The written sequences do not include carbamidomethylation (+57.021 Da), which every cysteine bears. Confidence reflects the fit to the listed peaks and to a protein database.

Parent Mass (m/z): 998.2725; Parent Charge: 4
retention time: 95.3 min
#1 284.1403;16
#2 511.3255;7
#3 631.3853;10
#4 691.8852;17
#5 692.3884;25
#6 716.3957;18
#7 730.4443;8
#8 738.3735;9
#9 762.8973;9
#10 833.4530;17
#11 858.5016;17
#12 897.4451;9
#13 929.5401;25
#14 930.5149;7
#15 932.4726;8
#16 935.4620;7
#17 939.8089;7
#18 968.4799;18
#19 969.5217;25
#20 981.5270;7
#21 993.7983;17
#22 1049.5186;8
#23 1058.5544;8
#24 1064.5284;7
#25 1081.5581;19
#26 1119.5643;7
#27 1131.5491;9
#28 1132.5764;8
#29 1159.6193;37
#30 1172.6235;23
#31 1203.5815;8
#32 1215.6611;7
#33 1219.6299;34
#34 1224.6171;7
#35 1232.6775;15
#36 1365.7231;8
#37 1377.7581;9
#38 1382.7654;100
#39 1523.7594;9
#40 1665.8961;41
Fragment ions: 631.3853 y_6; 730.4443 y_7; 858.5016 y_8; 929.5401 y_9; 1172.6235 y_11; 1382.7654 y_13; 691.8852 y_13^2+; 1665.8961 y_15; 833.4530 y_15^2+; 897.4451 b_10; 968.4799 b_11; 1081.5581 b_12; 1523.7594 b_16; 1365.7231 y_13-NH3; 1064.5284 b_12-NH3; 284.1403 int(PW); 692.3884 y_13^2+ iso1
Peptide call: GAGNPQASTLALQSNITQCLLGQPWPLNEAQVQASVVK via the M+1 peak - very likely, 90%
Modified residues: only the fixed ones; Elemental formula: C173H282N50O56S; Theoretical neutral mass: 3988.0476 Da; Bonds covered: 11 of 37; Taxon: Homo sapiens; Precursor neutral mass: 3989.061 Da (M+1 peak)

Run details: The sample was obtained from Homo sapiens. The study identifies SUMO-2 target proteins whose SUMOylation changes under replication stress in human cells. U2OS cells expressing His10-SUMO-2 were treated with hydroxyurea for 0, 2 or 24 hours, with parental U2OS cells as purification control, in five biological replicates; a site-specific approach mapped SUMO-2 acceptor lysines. The sample: strain: U2OS; treatment: hydroxyurea; time: 24 h; extract: His10-SUMO-2 conjugate purification (denaturing). Digestion enzyme: trypsin. Tandem mass spectra were obtained by HCD.